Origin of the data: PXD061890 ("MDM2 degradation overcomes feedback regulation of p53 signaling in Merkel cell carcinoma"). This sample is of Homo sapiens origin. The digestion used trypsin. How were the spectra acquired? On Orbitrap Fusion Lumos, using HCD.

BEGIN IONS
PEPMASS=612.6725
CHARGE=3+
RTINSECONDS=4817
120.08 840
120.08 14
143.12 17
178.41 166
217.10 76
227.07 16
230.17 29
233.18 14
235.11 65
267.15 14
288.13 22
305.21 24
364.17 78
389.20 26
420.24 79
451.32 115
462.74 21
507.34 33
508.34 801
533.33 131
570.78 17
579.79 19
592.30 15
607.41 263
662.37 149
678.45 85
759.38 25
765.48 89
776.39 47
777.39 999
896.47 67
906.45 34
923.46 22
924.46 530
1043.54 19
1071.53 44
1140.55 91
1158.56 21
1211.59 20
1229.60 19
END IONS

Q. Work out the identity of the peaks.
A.
- 451.32: y1 +K[TMTpro]
- 508.34: y2 +G
- 607.41: y3 +V
- 678.45: y4 +A
- 765.48: y5 +S
- 420.24: b1 +[TMTpro]-D
- 533.33: b2 +L
- 662.37: b3 +E
- 777.39: b4 +D
- 924.46: b5 +F
- 1071.53: b6 +F
- 1158.56: b7 +S
- 1229.60: b8 +A
- 759.38: b4-H2O
- 906.45: b5-H2O
- 1140.55: b7-H2O
- 1211.59: b8-H2O
- 896.47: a5
- 1043.54: a6
- 217.10: int. FS-H2O
- 235.11: int. FS
- 120.08: Imm-F
- 305.21: tag ion

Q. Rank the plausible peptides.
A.
1. [TMTpro]-DLEDFFSAVGK[TMTpro] (very high)